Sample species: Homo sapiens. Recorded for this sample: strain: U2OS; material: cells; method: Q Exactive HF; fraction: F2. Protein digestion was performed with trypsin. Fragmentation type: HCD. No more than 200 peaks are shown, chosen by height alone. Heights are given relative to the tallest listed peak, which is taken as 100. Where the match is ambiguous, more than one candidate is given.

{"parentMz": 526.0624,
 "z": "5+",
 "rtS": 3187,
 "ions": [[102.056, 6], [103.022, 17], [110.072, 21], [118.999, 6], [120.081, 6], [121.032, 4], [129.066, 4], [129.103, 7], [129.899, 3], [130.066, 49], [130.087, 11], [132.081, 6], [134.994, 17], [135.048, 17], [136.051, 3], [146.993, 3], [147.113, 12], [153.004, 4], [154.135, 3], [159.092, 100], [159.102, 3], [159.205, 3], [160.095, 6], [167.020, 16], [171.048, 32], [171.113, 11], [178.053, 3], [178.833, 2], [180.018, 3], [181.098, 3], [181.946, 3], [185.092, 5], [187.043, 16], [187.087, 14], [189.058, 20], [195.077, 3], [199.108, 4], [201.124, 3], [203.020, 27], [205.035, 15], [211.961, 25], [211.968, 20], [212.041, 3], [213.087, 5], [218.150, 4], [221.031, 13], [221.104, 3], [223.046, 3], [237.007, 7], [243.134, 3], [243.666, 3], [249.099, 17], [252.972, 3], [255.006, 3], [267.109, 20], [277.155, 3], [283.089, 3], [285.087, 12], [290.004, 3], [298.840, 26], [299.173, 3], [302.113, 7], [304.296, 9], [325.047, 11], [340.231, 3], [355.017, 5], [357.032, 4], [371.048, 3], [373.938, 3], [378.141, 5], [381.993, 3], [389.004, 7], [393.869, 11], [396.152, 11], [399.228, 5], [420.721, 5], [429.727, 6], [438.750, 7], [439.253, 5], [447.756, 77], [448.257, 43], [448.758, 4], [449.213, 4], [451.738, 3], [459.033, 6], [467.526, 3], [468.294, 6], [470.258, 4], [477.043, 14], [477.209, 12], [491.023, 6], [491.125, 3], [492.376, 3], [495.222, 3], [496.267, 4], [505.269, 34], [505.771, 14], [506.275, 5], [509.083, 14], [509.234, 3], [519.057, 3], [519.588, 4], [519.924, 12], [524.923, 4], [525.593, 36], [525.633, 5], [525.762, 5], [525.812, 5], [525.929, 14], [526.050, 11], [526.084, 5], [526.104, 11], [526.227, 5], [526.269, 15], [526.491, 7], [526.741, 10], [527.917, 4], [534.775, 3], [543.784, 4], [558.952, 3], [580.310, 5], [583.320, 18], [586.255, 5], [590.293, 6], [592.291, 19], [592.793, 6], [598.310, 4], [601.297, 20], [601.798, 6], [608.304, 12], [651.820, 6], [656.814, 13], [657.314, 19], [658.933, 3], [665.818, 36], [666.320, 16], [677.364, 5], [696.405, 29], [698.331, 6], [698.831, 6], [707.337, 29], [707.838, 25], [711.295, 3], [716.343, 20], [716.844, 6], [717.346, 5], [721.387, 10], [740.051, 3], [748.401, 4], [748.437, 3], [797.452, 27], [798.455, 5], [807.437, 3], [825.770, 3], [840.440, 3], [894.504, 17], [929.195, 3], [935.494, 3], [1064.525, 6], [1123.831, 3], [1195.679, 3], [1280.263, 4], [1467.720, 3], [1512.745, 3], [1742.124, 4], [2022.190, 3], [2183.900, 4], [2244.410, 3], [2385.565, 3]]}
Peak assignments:
ion	m/z
a1	102.056
Imm-H	110.072
y1-H2O	129.103
y1-NH3	130.087
y1	147.113
Imm-W	159.092
Imm-W 13C	160.095
internal-PT-CO	171.113
internal-PT-H2O	181.098
internal-DP-CO	185.092
internal-PT	199.108
y2-NH3	201.124
internal-DP	213.087
y2	218.150
b2-H2O	249.099
b2	267.109
y8^3	298.840
y8^3 13C	299.173
internal-WD	302.113
b3-H2O	378.141
b3	396.152
y7^2	399.228
b7-H2O^2	420.721
b7^2	429.727
y8-H2O^2	438.750
y8-H2O^2 13C	439.253
y8^2	447.756
y8^2 13C	448.257
y8^2 13C2	448.758
y4	468.294
b8-H2O^2	470.258
b4-H2O	477.209
b4	495.222
y9-H2O^2	496.267
y9^2	505.269
y9^2 13C	505.771
y9^2 13C2	506.275
b9-H2O^2	534.775
b9^2	543.784
a5	580.310
y5	583.320
b10-H2O^2	592.291
b10-H2O^2 13C	592.793
y10^2	598.310
b10^2	601.297
b10^2 13C	601.798
b5	608.304
b11-H2O^2	656.814
b11-H2O^2 13C	657.314
b11^2	665.818
b11^2 13C	666.320
internal-PTLDHL	677.364
y6	696.405
b12-H2O^2	707.337
b12-H2O^2 13C	707.838
b12^2	716.343
b12^2 13C	716.844
b12^2 13C2	717.346
b6	721.387
y7	797.452
y7 13C	798.455
b7-H2O	840.440
y8	894.504
Sequence: EHEVLIHVEDETWDPTLDHLAK
Reliability: 99%
Modifications: none | Elemental formula: C117H176N30O39 | Theoretical neutral mass: 2625.2711 Da | Mass error: +1.7 ppm | Bonds covered: 18 of 21 | Source protein: Bifunctional 3'-5' exonuclease/ATP-dependent helicase WRN (WRN, Q14191) | Residues: 335-356 | Measured neutral mass: 2625.276 Da